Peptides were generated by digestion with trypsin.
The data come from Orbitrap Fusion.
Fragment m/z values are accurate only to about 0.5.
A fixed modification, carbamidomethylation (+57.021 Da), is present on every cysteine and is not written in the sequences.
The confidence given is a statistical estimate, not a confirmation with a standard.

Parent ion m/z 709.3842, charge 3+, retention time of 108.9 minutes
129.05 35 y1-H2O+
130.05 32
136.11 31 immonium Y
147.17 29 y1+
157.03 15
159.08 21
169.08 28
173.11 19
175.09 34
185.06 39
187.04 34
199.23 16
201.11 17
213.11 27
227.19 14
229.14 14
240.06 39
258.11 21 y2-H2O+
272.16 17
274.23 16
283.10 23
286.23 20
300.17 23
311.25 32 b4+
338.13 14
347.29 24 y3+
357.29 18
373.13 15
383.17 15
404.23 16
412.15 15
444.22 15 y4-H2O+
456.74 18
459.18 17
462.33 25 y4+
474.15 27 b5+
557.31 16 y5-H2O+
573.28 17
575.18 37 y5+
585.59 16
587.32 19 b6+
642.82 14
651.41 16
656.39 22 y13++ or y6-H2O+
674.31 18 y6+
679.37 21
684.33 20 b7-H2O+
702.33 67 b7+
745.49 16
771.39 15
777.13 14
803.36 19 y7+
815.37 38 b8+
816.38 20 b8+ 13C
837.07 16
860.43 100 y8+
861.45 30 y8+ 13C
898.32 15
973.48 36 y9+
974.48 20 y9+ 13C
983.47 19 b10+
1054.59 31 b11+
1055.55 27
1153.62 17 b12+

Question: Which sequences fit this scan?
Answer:
1. PGGVYLDIPAAVLGEVIDAEK: 99%

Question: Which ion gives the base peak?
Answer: The identity of the m/z 860.43 peak is y8+: the last 8 residues (GEVIDAEK), charge 1+.

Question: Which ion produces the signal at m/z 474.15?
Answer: The ion b5+ accounts for m/z 474.15: the first 5 residues (PGGVY), charge 1+.